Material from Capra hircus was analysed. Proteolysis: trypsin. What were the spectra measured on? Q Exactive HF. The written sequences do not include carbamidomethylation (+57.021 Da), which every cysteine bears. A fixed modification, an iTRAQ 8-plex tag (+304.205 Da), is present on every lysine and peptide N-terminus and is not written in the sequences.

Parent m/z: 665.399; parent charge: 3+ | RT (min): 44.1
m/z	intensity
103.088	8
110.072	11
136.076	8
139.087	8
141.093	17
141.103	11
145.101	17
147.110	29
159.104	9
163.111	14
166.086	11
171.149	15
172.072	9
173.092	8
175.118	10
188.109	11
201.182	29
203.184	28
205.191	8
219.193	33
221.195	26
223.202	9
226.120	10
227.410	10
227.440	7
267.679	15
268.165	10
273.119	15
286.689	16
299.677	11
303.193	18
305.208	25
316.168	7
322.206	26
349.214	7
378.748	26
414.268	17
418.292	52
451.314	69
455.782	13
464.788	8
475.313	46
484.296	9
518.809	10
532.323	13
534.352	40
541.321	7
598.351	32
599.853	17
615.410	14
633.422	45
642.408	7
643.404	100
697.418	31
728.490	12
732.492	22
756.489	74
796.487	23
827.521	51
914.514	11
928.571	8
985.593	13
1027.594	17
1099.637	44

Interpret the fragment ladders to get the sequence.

The precursor appears at m/z 665.399 with charge 3+; its neutral mass is 1993.175 Da.

Beginning at water plus a proton (19.018), read the y ions from the C-terminus:
y1 451.314: +432.296 = K(+304.21)
y2 598.351: +147.037 = M(+15.99)
y3 697.418: +99.067 = V
y4 796.487: +99.069 = V
From: last y ion; to: whole peptide (MH+); difference: 1197.70 = a stretch of undetermined residues

b series, read from the N-terminus, beginning at a proton (1.007):
b1 418.292: +417.285 = L/I with the terminal +304.21
b2 475.313: +57.021 = G
b4 643.404: +168.091 = perhaps A + P (order unknown)
b5 756.489: +113.085 = L/I
b6 827.521: +71.032 = A
b7 928.571: +101.050 = T
b8 985.593: +57.022 = G
b9 1099.637: +114.044 = N

b 1099.637 plus y 796.487 differs from the neutral mass plus two protons by 99.07 = V

Combined: LG[168.091]LATGNVVVM[Oxidation]K. These steps give only the mass of each gap. I and L are not distinguished.

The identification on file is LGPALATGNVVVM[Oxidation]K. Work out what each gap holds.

PA accounts for the 168.091 gap (calc. 168.090).
The peptide's calculated mass is 1993.186 Da.

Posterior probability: 99%
Labelled peaks: 451.314: y1; 598.351: y2; 299.677: y2²⁺; 697.418: y3; 349.214: y3²⁺; 796.487: y4; 418.292: b1; 475.313: b2; 643.404: b4; 756.489: b5; 827.521: b6; 928.571: b7; 985.593: b8; 1099.637: b9; 534.352: y2-CH4SO; 267.679: y2-CH4SO²⁺; 633.422: y3-CH4SO; 732.492: y4-CH4SO; 615.410: a4; 728.490: a5; 172.072: internal GN; 173.092: internal AT; 273.119: internal TGN